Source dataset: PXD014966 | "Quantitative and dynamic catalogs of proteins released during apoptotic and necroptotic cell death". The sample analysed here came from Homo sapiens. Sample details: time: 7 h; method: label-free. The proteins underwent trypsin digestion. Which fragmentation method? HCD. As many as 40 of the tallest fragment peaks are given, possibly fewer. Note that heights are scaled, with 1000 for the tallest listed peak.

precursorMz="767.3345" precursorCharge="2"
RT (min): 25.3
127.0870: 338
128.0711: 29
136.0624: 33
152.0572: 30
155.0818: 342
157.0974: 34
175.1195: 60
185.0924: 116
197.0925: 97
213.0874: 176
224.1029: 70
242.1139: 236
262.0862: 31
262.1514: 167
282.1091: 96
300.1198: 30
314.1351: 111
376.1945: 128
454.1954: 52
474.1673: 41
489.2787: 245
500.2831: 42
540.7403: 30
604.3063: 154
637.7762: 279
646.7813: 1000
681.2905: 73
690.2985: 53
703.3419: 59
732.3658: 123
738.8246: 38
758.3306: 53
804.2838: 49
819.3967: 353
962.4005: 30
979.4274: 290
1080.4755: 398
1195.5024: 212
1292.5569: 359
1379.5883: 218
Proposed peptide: GPSPDTC[Carbamidomethyl]SQDLNSR
Reliability: confident, 99%
PTMs: carbamidomethylation on C7
Elemental formula: C59H96N20O26S
Calculated mass: 1532.6525 Da
Error: +1.2 ppm
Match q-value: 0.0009
Organism: Homo sapiens
Precursor neutral mass: 1532.654 Da
Cleavage: one end was not made by the enzyme
Order taken from the database: none
What each peak is: 646.7813 (y11 2+); 1080.4755 (y9); 1292.5569 (y11); 819.3967 (y7); 155.0818 (b2); 127.0870 (a2); 979.4274 (y8); 637.7762 (y11-H2O 2+); 489.2787 (y4); 242.1139 (b3); 1379.5883 (y12); 1195.5024 (y10); 213.0874 (internal-PD); 262.1514 (y2); 604.3063 (y5); 376.1945 (y3); 732.3658 (y6); 185.0924 (internal-PS); 314.1351 (internal-PDT); 282.1091 (internal-SPD-H2O); 681.2905 (y12-H2O 2+); 224.1029 (b3-H2O); 175.1195 (y1); 690.2985 (y12 2+); 758.3306 (parent-H2O 2+); 454.1954 (b5); 474.1673 (internal-PDTC[Carbamidomethyl]); 738.8246 (y13 2+); 157.0974 (internal-PS-CO); 262.0862 (internal-TC[Carbamidomethyl]); 300.1198 (internal-SPD); 962.4005 (y8-NH3); 540.7403 (y9 2+)